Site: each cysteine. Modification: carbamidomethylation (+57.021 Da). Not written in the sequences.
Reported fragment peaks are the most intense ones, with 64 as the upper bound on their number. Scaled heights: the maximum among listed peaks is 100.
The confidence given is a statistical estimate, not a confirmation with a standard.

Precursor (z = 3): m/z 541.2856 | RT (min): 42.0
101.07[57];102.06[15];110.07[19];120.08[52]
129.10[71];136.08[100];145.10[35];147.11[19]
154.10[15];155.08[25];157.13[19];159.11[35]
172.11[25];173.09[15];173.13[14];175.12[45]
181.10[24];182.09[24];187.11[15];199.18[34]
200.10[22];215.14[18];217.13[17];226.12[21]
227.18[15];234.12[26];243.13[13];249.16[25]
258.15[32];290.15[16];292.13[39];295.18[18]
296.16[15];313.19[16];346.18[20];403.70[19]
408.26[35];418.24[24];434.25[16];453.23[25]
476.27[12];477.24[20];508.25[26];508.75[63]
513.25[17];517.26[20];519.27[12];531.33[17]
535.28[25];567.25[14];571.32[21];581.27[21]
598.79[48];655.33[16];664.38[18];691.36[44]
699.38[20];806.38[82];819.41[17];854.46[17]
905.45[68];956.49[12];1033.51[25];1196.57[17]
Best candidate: QALLYQVDCLKDR (almost certain, 99%)
Calculated mass: 1620.8294 Da
Precursor error: +3.4 ppm
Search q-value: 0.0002
Measured neutral mass: 1620.835 Da
Residues whose order the peaks leave open: Q1-A2
Peak identities: 101.07 a1; 136.08 immonium Y; 172.11 a2; 175.12 y1; 182.09 b2-18; 199.18 LL-28 internal; 200.10 b2; 227.18 LL internal; 290.15 y2; 292.13 YQ internal; 295.18 b3-18; 296.16 b3-17; 313.19 b3; 346.18 y5^2; 403.70 y6^2; 408.26 b4-18; 418.24 y3; 453.23 y7^2; 508.25 y8-18^2; 508.75 y8-17^2; 517.26 y8^2; 531.33 y4; 535.28 parent-18^3; 571.32 b5-18; 598.79 y9^2; 655.33 y10^2; 691.36 y5; 699.38 b6-18; 806.38 y6; 905.45 y7; 1033.51 y8; 1196.57 y9

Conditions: Sample source (organism): Actinia fragacea. Experimental condition: extract: SDT buffer protein extract, trypsin digest. Digestion: trypsin. Peptides were fragmented with HCD and the spectra were recorded on Q Exactive HF.